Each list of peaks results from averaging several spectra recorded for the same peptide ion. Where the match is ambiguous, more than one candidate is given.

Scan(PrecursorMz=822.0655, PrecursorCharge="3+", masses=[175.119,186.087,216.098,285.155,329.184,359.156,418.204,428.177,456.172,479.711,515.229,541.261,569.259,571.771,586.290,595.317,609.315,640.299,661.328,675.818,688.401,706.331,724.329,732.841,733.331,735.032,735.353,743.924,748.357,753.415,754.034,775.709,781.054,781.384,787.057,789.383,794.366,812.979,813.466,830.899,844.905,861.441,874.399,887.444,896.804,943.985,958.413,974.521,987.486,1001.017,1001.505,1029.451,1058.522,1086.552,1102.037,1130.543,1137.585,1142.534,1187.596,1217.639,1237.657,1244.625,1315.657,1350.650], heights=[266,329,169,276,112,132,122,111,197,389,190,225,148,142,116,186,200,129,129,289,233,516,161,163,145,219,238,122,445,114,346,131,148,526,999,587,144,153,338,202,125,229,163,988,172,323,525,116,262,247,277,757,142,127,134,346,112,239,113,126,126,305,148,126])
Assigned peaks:
175.119 y1
706.331 y6
958.413 y8
479.711 y8^2
1029.451 y9
515.229 y9^2
1142.534 y10
571.771 y10^2
640.299 y11^2
675.818 y12^2
732.841 y13^2
789.383 y14^2
359.156 b4
586.290 b6
724.329 y13-NH3^2
874.399 y15-H2O^2
987.486 y17-H2O^2
1102.037 y19-H2O^2
456.172 b5-NH3
569.259 b6-NH3
186.087 internal NA
733.331 y13^2+i
Match: VGSDNLLM[Carbamidomethyl]INAHIAHDC[Carbamidomethyl]TVGNR
Assignment confidence: very strong, 99%
Alternative assignments: none close
Formula: C101H166N34O34S2
Intensity explained: 37%
Protein match: Acyl-[acyl-carrier-protein]--UDP-N-acetylglucosamine O-acyltransferase (lpxA, P0A722)
Position in protein: 111-132
Taxon: Escherichia coli

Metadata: The biological material was derived from Escherichia coli. Note that fragmentation was by HCD.